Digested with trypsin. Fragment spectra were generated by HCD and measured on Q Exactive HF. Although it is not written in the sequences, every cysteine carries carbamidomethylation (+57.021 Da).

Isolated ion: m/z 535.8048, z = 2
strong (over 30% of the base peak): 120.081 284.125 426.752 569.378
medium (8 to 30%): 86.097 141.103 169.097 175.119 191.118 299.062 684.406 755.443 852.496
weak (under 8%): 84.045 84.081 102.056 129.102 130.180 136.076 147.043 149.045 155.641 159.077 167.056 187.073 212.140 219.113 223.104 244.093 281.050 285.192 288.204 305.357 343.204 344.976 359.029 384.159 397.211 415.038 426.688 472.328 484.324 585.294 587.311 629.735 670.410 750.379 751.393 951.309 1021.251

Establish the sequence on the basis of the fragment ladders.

The neutral mass is 1069.595 Da for the 2+ precursor at m/z 535.8048.

The y ladder begins at 19.018 (water plus a proton) and is read from the C-terminus:
y1 175.119: +156.101 = R
y2 288.204: +113.085 = L/I
y4 472.328: +184.124 = a gap that fits A + L/I (order open)
y5 569.378: +97.050 = P
y6 684.406: +115.028 = D
y7 755.443: +71.037 = A
y8 852.496: +97.053 = P
Going from the last y ion to the whole peptide (MH+): 218.11 = a gap that fits A + F (order open)

The steps fix [gap 218.11]PADP[gap 184.124]LR, where a mass stands for residues that they leave open. Mass does not tell L from I, so L stands for either.

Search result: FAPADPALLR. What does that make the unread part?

218.11 Da is FA, whose residues add up to 218.106.
184.124 Da is AL, whose residues add up to 184.121.
Its calculated mass is 1069.592 Da, and the precursor gives 1069.595.

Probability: 0.99
Annotation: L/I immonium 86.097; F immonium 120.081; int(AP-CO) 141.103; int(AD-CO) 159.077; int(AP) 169.097; y1 175.119; int(AD) 187.073; a2 191.118; b2 219.113; int(PAD) 284.125; y5 2+ 285.192; y2 288.204; int(DPAL) 397.211; y8 2+ 426.752; y4 472.328; y5 569.378; y6 684.406; y7 755.443; y8 852.496